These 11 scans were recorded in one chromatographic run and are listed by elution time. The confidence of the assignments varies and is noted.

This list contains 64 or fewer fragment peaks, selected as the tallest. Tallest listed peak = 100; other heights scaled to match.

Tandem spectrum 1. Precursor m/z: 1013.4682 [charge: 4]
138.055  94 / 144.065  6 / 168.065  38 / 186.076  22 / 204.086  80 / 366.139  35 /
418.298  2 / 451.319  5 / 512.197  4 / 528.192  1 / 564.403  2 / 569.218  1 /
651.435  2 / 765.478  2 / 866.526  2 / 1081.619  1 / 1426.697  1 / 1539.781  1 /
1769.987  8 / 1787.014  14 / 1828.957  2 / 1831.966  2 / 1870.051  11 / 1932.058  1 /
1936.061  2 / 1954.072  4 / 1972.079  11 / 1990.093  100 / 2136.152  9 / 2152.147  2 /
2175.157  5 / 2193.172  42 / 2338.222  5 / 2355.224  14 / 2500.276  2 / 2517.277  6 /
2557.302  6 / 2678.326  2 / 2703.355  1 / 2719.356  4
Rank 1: (+304.21)-LNSSSQTNSLK(+304.21) with an N-glycan of about 2264 Da, composition not settled - 90%
Peak assignments: 451.319 (y1) | 564.403 (y2) | 651.435 (y3) | 765.478 (y4) | 866.526 (y5) | 1081.619 (y7) | 418.298 (b1) | 138.055 (oxonium HexNAc fragment) | 144.065 (oxonium HexNAc fragment) | 168.065 (oxonium HexNAc-2H2O) | 186.076 (oxonium HexNAc-H2O) | 204.086 (oxonium HexNAc) | 366.139 (oxonium HexHexNAc) | 512.197 (oxonium HexHexNAcFuc) | 528.192 (oxonium Hex2HexNAc) | 1787.014 (Y0) | 1990.093 (Y1) | 2136.152 (Y1+Fuc) | 2193.172 (Y2) | 2355.224 (Y3) | 2517.277 (Y4)

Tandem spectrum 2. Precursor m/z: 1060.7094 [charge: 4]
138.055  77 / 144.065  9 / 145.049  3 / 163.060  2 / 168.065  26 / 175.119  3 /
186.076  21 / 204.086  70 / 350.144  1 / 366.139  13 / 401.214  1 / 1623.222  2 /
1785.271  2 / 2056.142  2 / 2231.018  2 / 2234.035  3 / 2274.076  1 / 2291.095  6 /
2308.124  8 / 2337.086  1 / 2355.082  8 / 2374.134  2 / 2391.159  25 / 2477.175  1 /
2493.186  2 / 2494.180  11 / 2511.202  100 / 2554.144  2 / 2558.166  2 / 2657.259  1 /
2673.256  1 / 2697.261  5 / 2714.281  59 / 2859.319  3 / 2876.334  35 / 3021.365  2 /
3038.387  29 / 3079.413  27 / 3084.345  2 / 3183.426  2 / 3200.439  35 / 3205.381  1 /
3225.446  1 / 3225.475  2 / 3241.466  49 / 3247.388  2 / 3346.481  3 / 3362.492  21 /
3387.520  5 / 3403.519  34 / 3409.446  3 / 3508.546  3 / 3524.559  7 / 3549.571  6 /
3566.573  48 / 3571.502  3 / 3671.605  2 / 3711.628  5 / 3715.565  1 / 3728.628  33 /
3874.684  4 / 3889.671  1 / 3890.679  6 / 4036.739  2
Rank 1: no confident match

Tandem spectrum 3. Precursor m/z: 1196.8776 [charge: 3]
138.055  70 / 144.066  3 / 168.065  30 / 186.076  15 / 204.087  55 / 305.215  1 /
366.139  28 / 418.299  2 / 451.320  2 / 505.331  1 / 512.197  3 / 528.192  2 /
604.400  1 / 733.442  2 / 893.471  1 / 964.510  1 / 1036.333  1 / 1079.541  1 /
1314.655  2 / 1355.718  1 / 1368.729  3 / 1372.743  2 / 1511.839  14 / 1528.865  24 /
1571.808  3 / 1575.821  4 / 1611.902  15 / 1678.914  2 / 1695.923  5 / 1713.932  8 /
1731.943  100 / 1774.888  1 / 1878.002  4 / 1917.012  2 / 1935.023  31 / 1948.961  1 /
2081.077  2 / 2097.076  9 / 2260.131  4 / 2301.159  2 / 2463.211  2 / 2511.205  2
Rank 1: (+304.21)-LSVEC(+57.02)ANK(+304.21) plus an N-glycan near 2060 Da; its composition is open - 90%
Peak assignments: 451.320 (y1) | 418.299 (b1) | 505.331 (b2) | 604.400 (b3) | 733.442 (b4) | 893.471 (b5) | 964.510 (b6) | 138.055 (oxonium HexNAc fragment) | 144.066 (oxonium HexNAc fragment) | 168.065 (oxonium HexNAc-2H2O) | 186.076 (oxonium HexNAc-H2O) | 204.087 (oxonium HexNAc) | 366.139 (oxonium HexHexNAc) | 512.197 (oxonium HexHexNAcFuc) | 528.192 (oxonium Hex2HexNAc) | 1528.865 (Y0) | 1731.943 (Y1) | 1878.002 (Y1+Fuc) | 1935.023 (Y2) | 2081.077 (Y2+Fuc) | 2097.076 (Y3) | 305.215 (tag ion)

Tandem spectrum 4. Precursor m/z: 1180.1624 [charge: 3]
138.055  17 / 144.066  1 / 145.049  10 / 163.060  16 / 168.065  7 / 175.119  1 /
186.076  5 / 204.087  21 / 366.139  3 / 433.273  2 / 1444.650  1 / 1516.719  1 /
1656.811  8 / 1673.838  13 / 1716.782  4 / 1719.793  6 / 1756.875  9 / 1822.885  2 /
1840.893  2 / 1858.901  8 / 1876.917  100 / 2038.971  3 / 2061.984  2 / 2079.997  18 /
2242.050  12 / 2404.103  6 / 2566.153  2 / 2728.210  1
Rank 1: (+304.21)-QYN(+1864.63)STNMGLWR - 90%
Formula: C137[13C]7H229N21[15N]2O76S; Precursor error: -0.1 ppm; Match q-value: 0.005; Residues whose order the peaks leave open: Y2-W10
Peak assignments: 175.119 (y1) | 433.273 (b1) | 138.055 (oxonium HexNAc fragment) | 144.066 (oxonium HexNAc fragment) | 168.065 (oxonium HexNAc-2H2O) | 186.076 (oxonium HexNAc-H2O) | 204.087 (oxonium HexNAc) | 366.139 (oxonium HexHexNAc) | 1673.838 (Y0) | 1876.917 (Y1) | 2079.997 (Y2) | 2242.050 (Y3) | 2404.103 (Y4) | 2566.153 (Y5)

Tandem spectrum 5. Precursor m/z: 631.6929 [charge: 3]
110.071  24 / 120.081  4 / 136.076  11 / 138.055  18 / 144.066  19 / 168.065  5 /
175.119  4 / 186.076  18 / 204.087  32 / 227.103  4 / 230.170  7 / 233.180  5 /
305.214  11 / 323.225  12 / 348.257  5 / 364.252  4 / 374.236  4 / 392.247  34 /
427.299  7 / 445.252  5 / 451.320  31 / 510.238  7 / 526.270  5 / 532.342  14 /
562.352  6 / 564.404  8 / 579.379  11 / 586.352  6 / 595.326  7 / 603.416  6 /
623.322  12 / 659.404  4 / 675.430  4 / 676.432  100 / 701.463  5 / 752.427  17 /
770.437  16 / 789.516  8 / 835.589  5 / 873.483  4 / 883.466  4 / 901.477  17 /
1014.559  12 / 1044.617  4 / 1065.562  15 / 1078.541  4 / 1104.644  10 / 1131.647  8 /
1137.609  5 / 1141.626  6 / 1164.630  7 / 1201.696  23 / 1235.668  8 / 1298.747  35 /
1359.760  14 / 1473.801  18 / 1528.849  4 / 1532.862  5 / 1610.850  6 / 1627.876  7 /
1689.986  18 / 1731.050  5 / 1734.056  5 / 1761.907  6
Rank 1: (+304.21)-SPPPSMLPQK(+304.21) + O-linked sugar of composition HexNAc1 (+203.079 Da) (site open) - 90%
Peak assignments: 451.320 (y1) | 579.379 (y2) | 676.432 (y3) | 789.516 (y4) | 1104.644 (y7) | 1201.696 (y8) | 1298.747 (y9) | 392.247 (b1) | 586.352 (b3) | 770.437 (b5) | 901.477 (b6) | 1014.559 (b7) | 562.352 (y2-NH3) | 659.404 (y3-NH3) | 752.427 (b5-H2O) | 883.466 (b6-H2O) | 364.252 (a1) | 873.483 (a6) | 138.055 (oxonium HexNAc fragment) | 144.066 (oxonium HexNAc fragment) | 168.065 (oxonium HexNAc-2H2O) | 186.076 (oxonium HexNAc-H2O) | 204.087 (oxonium HexNAc) | 1689.986 (Y0) | 510.238 (int PPPSM) | 526.270 (int PPSML) | 623.322 (int PPPSML) | 305.214 (tag ion)

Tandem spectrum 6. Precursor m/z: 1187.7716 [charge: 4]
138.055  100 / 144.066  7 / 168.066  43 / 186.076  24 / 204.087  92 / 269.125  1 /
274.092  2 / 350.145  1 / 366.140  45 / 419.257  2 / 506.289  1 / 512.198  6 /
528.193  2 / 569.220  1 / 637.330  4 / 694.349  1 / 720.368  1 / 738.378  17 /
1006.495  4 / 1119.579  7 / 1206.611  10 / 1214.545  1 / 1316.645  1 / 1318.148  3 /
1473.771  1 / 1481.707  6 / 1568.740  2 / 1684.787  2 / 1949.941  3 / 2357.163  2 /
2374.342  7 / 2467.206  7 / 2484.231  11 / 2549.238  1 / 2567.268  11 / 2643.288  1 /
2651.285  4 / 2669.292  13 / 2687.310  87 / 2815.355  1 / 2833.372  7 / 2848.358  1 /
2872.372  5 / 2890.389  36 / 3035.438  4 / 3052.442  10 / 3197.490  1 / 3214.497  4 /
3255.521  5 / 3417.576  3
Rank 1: (+304.21)-NSMTPGNLSPGIYLC(+57.02)NATNR, glycosylated (about 2264 Da of glycan, composition uncertain) - 90%
Peak assignments: 419.257 (b1) | 506.289 (b2) | 637.330 (b3) | 738.378 (b4) | 1006.495 (b7) | 1119.579 (b8) | 1206.611 (b9) | 1473.771 (b12) | 720.368 (b4-H2O) | 138.055 (oxonium HexNAc fragment) | 144.066 (oxonium HexNAc fragment) | 168.066 (oxonium HexNAc-2H2O) | 186.076 (oxonium HexNAc-H2O) | 204.087 (oxonium HexNAc) | 366.140 (oxonium HexHexNAc) | 512.198 (oxonium HexHexNAcFuc) | 528.193 (oxonium Hex2HexNAc) | 2484.231 (Y0) | 2687.310 (Y1) | 2833.372 (Y1+Fuc) | 2890.389 (Y2) | 3052.442 (Y3) | 3214.497 (Y4) | 269.125 (int PGN)

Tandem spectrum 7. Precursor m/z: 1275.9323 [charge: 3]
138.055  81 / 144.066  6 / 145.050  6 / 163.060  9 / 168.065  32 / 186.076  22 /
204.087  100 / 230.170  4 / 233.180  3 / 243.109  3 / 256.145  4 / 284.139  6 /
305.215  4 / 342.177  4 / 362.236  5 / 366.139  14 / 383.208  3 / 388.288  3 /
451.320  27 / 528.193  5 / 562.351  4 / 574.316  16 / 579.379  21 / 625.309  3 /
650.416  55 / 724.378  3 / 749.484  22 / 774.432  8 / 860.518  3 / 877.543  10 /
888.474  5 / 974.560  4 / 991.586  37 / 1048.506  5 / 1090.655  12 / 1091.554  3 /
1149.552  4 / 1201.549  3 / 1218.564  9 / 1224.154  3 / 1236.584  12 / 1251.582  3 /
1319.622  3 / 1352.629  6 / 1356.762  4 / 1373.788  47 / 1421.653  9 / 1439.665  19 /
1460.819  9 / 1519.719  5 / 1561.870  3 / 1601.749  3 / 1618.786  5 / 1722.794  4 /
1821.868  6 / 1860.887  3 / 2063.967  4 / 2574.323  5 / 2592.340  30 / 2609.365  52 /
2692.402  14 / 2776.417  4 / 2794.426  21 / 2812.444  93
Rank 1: (+304.21)-GPDLSN(+1216.42)C(+57.02)TSPWVNQVAQK(+304.21) - 90%
Formula: C147[13C]14H259N29[15N]4O70S; Precursor error: -1.1 ppm; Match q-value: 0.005; Residues whose order the peaks leave open: P2-D3, L4-S5, P10-W11
Peak assignments: 451.320 (y1) | 579.379 (y2) | 650.416 (y3) | 749.484 (y4) | 877.543 (y5) | 991.586 (y6) | 1090.655 (y7) | 1373.788 (y9) | 1460.819 (y10) | 1561.870 (y11) | 362.236 (b1) | 574.316 (b3) | 774.432 (b5) | 888.474 (b6) | 1048.506 (b7) | 1149.552 (b8) | 1236.584 (b9) | 1519.719 (b11) | 1618.786 (b12) | 1860.887 (b14) | 562.351 (y2-NH3) | 860.518 (y5-NH3) | 974.560 (y6-NH3) | 1356.762 (y9-NH3) | 1218.564 (b9-H2O) | 1601.749 (b12-NH3) | 138.055 (oxonium HexNAc fragment) | 144.066 (oxonium HexNAc fragment) | 168.065 (oxonium HexNAc-2H2O) | 186.076 (oxonium HexNAc-H2O) | 204.087 (oxonium HexNAc) | 366.139 (oxonium HexHexNAc) | 528.193 (oxonium Hex2HexNAc) | 2609.365 (Y0) | 2812.444 (Y1) | 243.109 (int NQ) | 256.145 (int PW-CO) | 284.139 (int PW) | 342.177 (int VNQ) | 383.208 (int PWV) | 625.309 (int PWVNQ) | 724.378 (int PWVNQV) | 305.215 (tag ion)

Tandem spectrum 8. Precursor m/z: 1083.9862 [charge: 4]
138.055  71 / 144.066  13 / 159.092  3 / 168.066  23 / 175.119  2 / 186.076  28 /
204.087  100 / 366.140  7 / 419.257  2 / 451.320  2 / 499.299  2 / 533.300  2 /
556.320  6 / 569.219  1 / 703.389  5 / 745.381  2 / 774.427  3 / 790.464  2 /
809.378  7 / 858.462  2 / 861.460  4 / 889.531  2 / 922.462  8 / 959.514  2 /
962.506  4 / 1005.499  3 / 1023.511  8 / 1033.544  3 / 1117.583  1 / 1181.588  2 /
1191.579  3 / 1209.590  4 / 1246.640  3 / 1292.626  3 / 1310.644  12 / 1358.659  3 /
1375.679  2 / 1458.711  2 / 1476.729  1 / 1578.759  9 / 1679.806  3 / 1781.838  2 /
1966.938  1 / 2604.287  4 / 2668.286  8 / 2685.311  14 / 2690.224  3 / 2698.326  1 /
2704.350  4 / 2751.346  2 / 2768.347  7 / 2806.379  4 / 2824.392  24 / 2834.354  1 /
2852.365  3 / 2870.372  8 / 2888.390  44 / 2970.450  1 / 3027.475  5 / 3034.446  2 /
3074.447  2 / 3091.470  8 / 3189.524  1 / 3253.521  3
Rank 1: (+304.21)-NNM(+15.99)EITWTPMN(+1647.61)ATSAFGPNLR - 90%
Formula: C174[13C]7H287N35[15N]2O80S2; Precursor error: +0.3 ppm; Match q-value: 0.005; Residues whose order the peaks leave open: M3-E4, P9-N11, P18-L20
Peak assignments: 175.119 (y1) | 499.299 (y4) | 556.320 (y5) | 703.389 (y6) | 774.427 (y7) | 861.460 (y8) | 962.506 (y9) | 1033.544 (y10) | 1375.679 (y13) | 1476.729 (y14) | 419.257 (b1) | 533.300 (b2) | 809.378 (b4) | 922.462 (b5) | 1023.511 (b6) | 1209.590 (b7) | 1310.644 (b8) | 1358.659 (y13-NH3) | 1458.711 (y14-H2O) | 745.381 (b4-CH4SO) | 858.462 (b5-CH4SO) | 959.514 (b6-CH4SO) | 1005.499 (b6-H2O) | 1191.579 (b7-H2O) | 1246.640 (b8-CH4SO) | 1292.626 (b8-H2O) | 1181.588 (a7) | 138.055 (oxonium HexNAc fragment) | 144.066 (oxonium HexNAc fragment) | 168.066 (oxonium HexNAc-2H2O) | 186.076 (oxonium HexNAc-H2O) | 204.087 (oxonium HexNAc) | 366.140 (oxonium HexHexNAc) | 2685.311 (Y0) | 2888.390 (Y1) | 3034.446 (Y1+Fuc) | 3091.470 (Y2) | 3253.521 (Y3) | 159.092 (immonium W)

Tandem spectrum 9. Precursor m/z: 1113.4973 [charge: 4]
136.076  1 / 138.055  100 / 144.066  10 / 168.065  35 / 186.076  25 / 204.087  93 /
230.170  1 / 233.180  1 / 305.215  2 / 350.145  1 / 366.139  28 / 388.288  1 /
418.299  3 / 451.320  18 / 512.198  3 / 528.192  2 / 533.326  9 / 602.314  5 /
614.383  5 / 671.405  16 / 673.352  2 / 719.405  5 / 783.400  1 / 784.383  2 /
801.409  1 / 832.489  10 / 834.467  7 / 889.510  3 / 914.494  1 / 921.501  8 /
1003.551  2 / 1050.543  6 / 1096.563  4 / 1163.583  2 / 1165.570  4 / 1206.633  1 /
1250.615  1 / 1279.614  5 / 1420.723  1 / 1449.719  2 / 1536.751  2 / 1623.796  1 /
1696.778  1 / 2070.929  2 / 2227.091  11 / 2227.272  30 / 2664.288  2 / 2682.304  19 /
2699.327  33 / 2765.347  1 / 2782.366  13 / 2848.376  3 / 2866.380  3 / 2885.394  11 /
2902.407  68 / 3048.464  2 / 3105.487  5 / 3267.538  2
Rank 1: (+304.21)-LDWLGNC(+57.02)SGLNDESYGYK(+304.21) with an N-glycan of about 1752 Da, composition not settled - 90%
Peak assignments: 451.320 (y1) | 614.383 (y2) | 671.405 (y3) | 834.467 (y4) | 921.501 (y5) | 1050.543 (y6) | 1165.570 (y7) | 1279.614 (y8) | 1449.719 (y10) | 1536.751 (y11) | 1696.778 (y12) | 418.299 (b1) | 533.326 (b2) | 719.405 (b3) | 832.489 (b4) | 889.510 (b5) | 1003.551 (b6) | 1163.583 (b7) | 1250.615 (b8) | 1420.723 (b10) | 138.055 (oxonium HexNAc fragment) | 144.066 (oxonium HexNAc fragment) | 168.065 (oxonium HexNAc-2H2O) | 186.076 (oxonium HexNAc-H2O) | 204.087 (oxonium HexNAc) | 366.139 (oxonium HexHexNAc) | 528.192 (oxonium Hex2HexNAc) | 2699.327 (Y0) | 2902.407 (Y1) | 3105.487 (Y2) | 3267.538 (Y3) | 136.076 (immonium Y) | 305.215 (tag ion)

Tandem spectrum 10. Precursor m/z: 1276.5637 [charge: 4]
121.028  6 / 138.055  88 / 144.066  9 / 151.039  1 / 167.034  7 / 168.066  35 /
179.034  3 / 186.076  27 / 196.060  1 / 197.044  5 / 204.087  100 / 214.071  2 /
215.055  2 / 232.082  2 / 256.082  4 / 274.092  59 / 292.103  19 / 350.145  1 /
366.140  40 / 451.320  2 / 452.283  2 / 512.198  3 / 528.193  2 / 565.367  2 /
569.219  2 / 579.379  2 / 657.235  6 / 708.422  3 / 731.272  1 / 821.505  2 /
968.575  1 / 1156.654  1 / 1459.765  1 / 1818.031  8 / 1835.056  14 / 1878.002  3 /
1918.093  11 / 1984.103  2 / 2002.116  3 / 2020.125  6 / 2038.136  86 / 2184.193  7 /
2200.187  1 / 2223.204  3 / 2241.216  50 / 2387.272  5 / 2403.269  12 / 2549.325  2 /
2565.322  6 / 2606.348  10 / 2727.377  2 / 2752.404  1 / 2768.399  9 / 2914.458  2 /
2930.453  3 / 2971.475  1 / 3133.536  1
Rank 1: (+304.21)-FINSTFLEQK(+304.21) with an N-glycan of about 3268 Da, composition not settled - 90%
Peak assignments: 451.320 (y1) | 579.379 (y2) | 708.422 (y3) | 821.505 (y4) | 968.575 (y5) | 1156.654 (y7) | 452.283 (b1) | 565.367 (b2) | 138.055 (oxonium HexNAc fragment) | 144.066 (oxonium HexNAc fragment) | 168.066 (oxonium HexNAc-2H2O) | 186.076 (oxonium HexNAc-H2O) | 204.087 (oxonium HexNAc) | 274.092 (oxonium NeuAc-H2O) | 292.103 (oxonium NeuAc) | 366.140 (oxonium HexHexNAc) | 512.198 (oxonium HexHexNAcFuc) | 528.193 (oxonium Hex2HexNAc) | 657.235 (oxonium HexHexNAcNeuAc) | 1835.056 (Y0) | 2038.136 (Y1) | 2184.193 (Y1+Fuc) | 2241.216 (Y2) | 2387.272 (Y2+Fuc) | 2403.269 (Y3) | 2565.322 (Y4) | 2727.377 (Y5)

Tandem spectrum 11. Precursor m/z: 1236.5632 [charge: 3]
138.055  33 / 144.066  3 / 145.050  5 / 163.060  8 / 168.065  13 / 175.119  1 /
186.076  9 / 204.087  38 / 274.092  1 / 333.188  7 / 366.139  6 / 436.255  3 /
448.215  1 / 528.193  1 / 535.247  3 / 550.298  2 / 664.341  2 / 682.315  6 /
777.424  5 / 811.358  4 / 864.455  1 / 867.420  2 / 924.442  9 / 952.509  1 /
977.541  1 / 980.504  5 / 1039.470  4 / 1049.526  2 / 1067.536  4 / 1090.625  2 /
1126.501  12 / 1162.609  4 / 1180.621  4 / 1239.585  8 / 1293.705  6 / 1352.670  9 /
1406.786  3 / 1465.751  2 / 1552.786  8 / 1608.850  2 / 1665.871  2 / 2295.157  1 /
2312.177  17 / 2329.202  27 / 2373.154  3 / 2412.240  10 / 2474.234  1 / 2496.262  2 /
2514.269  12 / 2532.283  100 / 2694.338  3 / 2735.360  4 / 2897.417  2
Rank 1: (+304.21)-MNN(+1378.48)ISILLSDLEFSDTGR - 90%
Formula: C146[13C]7H252N26[15N]2O74S; Precursor error: -0.9 ppm; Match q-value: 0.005; Residues whose order the peaks leave open: T16-G17
Peak assignments: 175.119 (y1) | 333.188 (y3) | 448.215 (y4) | 535.247 (y5) | 682.315 (y6) | 811.358 (y7) | 924.442 (y8) | 1039.470 (y9) | 1126.501 (y10) | 1239.585 (y11) | 1352.670 (y12) | 1465.751 (y13) | 1552.786 (y14) | 1665.871 (y15) | 436.255 (b1) | 550.298 (b2) | 664.341 (b3) | 777.424 (b4) | 864.455 (b5) | 977.541 (b6) | 1090.625 (b7) | 138.055 (oxonium HexNAc fragment) | 144.066 (oxonium HexNAc fragment) | 168.065 (oxonium HexNAc-2H2O) | 186.076 (oxonium HexNAc-H2O) | 204.087 (oxonium HexNAc) | 366.139 (oxonium HexHexNAc) | 528.193 (oxonium Hex2HexNAc) | 2329.202 (Y0) | 2532.283 (Y1) | 2735.360 (Y2) | 2897.417 (Y3)

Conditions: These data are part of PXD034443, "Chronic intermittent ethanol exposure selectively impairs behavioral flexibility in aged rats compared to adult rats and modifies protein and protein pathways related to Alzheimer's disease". The biological material was derived from Rattus norvegicus. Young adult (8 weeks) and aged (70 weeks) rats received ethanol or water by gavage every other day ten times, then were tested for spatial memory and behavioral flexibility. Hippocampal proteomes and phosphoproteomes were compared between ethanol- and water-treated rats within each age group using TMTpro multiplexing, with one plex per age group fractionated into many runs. Recorded for this sample: material: hippocampus; time: aged (70 weeks old at start); tmt mix: ethanol gavage and water gavage rats; fraction: 3. Enzyme: trypsin. Measured on Q Exactive HF.